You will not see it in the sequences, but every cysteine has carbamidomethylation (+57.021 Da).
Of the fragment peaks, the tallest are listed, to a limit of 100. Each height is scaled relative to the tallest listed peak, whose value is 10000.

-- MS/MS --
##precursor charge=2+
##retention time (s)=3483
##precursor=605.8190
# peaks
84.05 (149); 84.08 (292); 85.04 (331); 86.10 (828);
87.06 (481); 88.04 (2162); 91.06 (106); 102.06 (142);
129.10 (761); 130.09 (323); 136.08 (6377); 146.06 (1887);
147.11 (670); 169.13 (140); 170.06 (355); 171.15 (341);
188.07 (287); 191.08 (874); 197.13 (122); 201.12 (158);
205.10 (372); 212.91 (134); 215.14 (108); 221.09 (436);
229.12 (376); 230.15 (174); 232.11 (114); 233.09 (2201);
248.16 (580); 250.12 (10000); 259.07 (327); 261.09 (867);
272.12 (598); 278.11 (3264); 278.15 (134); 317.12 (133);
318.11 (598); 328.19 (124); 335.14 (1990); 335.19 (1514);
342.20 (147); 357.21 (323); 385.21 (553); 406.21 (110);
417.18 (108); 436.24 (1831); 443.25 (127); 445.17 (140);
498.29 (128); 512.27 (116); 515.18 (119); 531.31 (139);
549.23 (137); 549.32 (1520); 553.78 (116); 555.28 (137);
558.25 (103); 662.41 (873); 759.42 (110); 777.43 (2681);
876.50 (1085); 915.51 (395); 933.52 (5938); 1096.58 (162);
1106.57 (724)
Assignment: NYGVDILTSTK
How sure: 99%
Modified residues: none; Molecular formula: C53H87N13O19; Monoisotopic mass: 1209.6241 Da; Precursor error: -0.6 ppm; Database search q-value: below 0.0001; Protein match: Dihydrolipoyl dehydrogenase (lpdA, A0ACD4B9U1); Residues whose order the peaks leave open: none
Fragment annotation:
ion	m/z
imm(K-NH3)	84.08
imm(L/I)	86.10
a1	87.06
imm(D)	88.04
y1-H2O	129.10
y1-NH3	130.09
imm(Y)	136.08
y1	147.11
internal LT-H2O	197.13
internal DI-CO	201.12
internal LT	215.14
internal YG	221.09
internal DI	229.12
y2-H2O	230.15
y2	248.16
a2	250.12
b2-NH3	261.09
internal GVD	272.12
b2	278.11
b3-H2O	317.12
b3-NH3	318.11
internal VDI	328.19
b3	335.14
y3	335.19
internal DIL	342.20
internal GVDI	385.21
b4-NH3	417.18
y4	436.24
internal DILT	443.25
y5-H2O	531.31
b5	549.23
y5	549.32
y6	662.41
y7-H2O	759.42
y7	777.43
y8	876.50
y9-H2O	915.51
y9	933.52
y10	1096.58

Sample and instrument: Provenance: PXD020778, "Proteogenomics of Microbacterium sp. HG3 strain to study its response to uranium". This one is from Microbacterium sp. Recorded for this sample: strain: HG3. Cleaved with trypsin. Spectra from Q Exactive HF.